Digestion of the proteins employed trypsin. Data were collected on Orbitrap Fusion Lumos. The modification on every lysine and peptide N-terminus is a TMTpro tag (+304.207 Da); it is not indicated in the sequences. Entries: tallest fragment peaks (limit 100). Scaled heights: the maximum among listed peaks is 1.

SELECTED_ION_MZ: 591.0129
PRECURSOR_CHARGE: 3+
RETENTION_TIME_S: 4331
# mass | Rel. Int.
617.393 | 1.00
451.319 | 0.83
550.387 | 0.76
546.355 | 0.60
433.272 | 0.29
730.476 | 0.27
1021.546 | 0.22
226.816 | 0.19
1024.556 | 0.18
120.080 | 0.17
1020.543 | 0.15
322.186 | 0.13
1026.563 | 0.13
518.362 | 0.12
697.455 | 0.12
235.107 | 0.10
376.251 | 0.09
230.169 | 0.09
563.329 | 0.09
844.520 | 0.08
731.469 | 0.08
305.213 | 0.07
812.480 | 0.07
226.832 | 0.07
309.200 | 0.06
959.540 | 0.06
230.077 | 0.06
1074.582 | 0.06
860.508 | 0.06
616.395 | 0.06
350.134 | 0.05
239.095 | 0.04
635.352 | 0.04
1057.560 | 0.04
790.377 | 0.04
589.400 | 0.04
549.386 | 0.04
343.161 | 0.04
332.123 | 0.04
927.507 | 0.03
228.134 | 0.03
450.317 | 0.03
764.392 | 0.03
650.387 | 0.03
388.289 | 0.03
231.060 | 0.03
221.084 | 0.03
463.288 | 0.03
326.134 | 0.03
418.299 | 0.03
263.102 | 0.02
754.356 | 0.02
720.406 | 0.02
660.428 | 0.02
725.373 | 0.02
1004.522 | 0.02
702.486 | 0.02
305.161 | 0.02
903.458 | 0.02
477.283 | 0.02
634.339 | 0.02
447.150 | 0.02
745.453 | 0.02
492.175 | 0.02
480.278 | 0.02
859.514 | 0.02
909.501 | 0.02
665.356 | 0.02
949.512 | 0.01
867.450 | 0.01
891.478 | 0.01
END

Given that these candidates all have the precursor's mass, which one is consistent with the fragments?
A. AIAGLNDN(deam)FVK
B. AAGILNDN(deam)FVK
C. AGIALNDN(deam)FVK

Answer: C

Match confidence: 99%
Identified fragments:
m/z 451.319: y1
m/z 550.387: y2
m/z 697.455: y3
m/z 812.480: y4
m/z 927.507: y5
m/z 376.251: b1
m/z 433.272: b2
m/z 546.355: b3
m/z 617.393: b4
m/z 730.476: b5
m/z 844.520: b6
m/z 959.540: b7
m/z 1074.582: b8
m/z 909.501: y5-H2O
m/z 518.362: a3
m/z 589.400: a4
m/z 702.486: a5
m/z 228.134: internal-LN
m/z 230.077: internal-ND
m/z 231.060: internal-DN(deam)
m/z 235.107: internal-N(deam)F-CO
m/z 263.102: internal-N(deam)F
m/z 343.161: internal-LND
m/z 492.175: internal-NDN(deam)F
m/z 120.080: F immonium
m/z 305.213: whole tag